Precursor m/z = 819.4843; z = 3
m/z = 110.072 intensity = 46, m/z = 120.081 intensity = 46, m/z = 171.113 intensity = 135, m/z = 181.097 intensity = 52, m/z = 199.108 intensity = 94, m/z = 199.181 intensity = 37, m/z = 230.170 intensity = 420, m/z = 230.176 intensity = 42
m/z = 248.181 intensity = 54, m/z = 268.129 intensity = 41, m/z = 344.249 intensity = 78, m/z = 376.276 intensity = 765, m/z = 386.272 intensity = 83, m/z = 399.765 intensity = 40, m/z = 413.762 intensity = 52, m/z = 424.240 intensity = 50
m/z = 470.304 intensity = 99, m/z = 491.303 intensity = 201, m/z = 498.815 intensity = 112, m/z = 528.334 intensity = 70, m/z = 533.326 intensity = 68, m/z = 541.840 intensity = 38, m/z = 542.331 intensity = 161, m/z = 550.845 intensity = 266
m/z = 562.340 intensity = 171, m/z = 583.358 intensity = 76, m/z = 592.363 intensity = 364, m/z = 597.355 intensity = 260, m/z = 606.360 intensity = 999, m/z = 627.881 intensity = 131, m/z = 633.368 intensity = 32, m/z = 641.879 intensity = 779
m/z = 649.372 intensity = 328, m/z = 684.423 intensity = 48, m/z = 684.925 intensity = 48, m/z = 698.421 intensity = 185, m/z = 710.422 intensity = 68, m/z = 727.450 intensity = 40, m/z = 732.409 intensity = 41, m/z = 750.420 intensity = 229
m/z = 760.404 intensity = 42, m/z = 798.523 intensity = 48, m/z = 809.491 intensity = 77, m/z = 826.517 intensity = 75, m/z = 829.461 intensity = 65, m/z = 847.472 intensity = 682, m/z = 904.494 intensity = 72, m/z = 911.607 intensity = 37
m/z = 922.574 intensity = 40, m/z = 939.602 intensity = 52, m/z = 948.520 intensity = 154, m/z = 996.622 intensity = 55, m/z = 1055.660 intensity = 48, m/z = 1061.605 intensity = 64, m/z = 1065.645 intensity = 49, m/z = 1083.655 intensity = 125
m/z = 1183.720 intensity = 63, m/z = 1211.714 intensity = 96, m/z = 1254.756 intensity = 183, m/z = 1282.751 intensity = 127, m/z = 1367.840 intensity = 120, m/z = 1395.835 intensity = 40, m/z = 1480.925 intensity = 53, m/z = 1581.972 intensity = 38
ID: [TMT6plex]-RPLMVLGSQALLTPTSADK[TMT6plex]
Confidence: 99%
Modified residues: a TMT 6/10/11-plex tag on the N-terminus and a TMT 6/10/11-plex tag on K19; Precursor mass error: +3.0 ppm; Matched intensity: 82%; Bond coverage: 16 of 18; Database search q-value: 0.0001; Measured neutral mass: 2455.431 Da; Residues the ladder does not order: P2-M4
Fragment ions:
- 171.113: internal-LG
- 181.097: internal-TP-H2O
- 199.108: internal-TP
- 230.170: cleaved tag
- 376.276: y1
- 386.272: b1
- 413.762: b5²⁺
- 424.240: y6²⁺
- 470.304: b6²⁺
- 491.303: y2
- 498.815: b7²⁺
- 533.326: b8-H2O²⁺
- 542.331: b8²⁺
- 562.340: y3
- 597.355: b9-H2O²⁺
- 606.360: b9²⁺
- 633.368: b10-NH3²⁺
- 641.879: b10²⁺
- 649.372: y4
- 698.421: b11²⁺
- 710.422: b4-NH3
- 727.450: b4
- 732.409: y5-H2O
- 750.420: y5
- 798.523: a5
- 809.491: b5-NH3
- 826.517: b5
- 829.461: y6-H2O
- 847.472: y6
- 911.607: a6
- 922.574: b6-NH3
- 939.602: b6
- 948.520: y7
- 996.622: b7
- 1055.660: a8
- 1061.605: y8
- 1065.645: b8-H2O
- 1083.655: b8
- 1183.720: a9
- 1211.714: b9
- 1254.756: a10
- 1282.751: b10
- 1367.840: a11
- 1395.835: b11

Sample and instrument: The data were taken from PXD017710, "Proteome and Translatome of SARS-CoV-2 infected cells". Species sampled: Homo sapiens. Sample details: run type: fraction series; material: cells; fraction: 8. The proteins underwent trypsin digestion. Instrument and fragmentation method: Q Exactive HF, HCD.